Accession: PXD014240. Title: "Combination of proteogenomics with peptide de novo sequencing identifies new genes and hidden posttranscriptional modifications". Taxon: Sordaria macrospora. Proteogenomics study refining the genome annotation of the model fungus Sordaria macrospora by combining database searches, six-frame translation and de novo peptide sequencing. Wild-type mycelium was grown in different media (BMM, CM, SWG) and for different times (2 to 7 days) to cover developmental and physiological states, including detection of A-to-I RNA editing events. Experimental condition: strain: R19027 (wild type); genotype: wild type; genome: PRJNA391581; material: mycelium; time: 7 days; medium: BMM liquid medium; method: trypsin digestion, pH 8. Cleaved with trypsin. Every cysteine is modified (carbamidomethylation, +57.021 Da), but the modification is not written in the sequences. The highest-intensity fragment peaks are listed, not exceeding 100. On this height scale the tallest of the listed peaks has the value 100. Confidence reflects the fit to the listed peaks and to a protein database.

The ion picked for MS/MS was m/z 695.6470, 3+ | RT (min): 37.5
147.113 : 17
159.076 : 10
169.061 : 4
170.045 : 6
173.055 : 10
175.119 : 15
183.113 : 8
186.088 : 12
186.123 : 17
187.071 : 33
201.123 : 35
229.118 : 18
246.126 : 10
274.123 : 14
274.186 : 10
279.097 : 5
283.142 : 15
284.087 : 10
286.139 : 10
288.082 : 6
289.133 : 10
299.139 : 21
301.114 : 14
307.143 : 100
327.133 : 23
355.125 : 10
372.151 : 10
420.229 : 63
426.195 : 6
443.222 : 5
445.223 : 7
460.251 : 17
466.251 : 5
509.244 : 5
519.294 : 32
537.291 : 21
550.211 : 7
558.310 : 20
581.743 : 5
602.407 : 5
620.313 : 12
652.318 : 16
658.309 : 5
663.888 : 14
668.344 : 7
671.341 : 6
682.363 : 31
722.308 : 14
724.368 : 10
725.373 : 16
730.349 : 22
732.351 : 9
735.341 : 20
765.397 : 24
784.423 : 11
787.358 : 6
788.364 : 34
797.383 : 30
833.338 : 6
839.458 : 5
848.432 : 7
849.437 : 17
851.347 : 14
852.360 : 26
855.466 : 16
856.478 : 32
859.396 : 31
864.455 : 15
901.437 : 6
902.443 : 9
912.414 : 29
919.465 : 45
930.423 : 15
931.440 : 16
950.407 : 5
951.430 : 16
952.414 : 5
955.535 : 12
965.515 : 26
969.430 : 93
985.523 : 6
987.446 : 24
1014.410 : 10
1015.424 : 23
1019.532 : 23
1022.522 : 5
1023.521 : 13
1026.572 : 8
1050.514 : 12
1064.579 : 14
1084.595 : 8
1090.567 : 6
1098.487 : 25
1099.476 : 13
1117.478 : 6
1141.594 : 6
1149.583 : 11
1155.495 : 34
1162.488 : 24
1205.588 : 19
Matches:
  GKVCLGDEAGEGDDYVICK [0.99]
Molecular formula: C86H137N23O33S2
Monoisotopic mass: 2083.9191 Da
Error: +0.1 ppm
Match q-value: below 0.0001
Precursor neutral mass: 2083.919 Da
Residues whose order the peaks leave open: G1-K2, V3-C4, G6-D7
Assignments:
* 147.113 = y1
* 186.123 = b2
* 286.139 = int(LGD)
* 288.082 = int(GDD)
* 289.133 = y2-H2O
* 307.143 = y2
* 420.229 = y3
* 445.223 = b4
* 519.294 = y4
* 558.310 = b5
* 682.363 = y5
* 730.349 = b7
* 797.383 = y6
* 859.396 = b8
* 902.443 = a9
* 912.414 = y7
* 930.423 = b9
* 950.407 = y17²⁺
* 951.430 = y8-H2O
* 952.414 = y8-NH3
* 969.430 = y8
* 987.446 = b10
* 1098.487 = y9
* 1099.476 = b11-NH3
* 1155.495 = y10
Another precursor seems to contribute: YYVTVIDAPGHR [z=2] - y1 175.119, b2 327.133, y4 466.251, y5 537.291, y6 652.318, y7 765.397, y9 965.515, b9 1022.522, y10 1064.579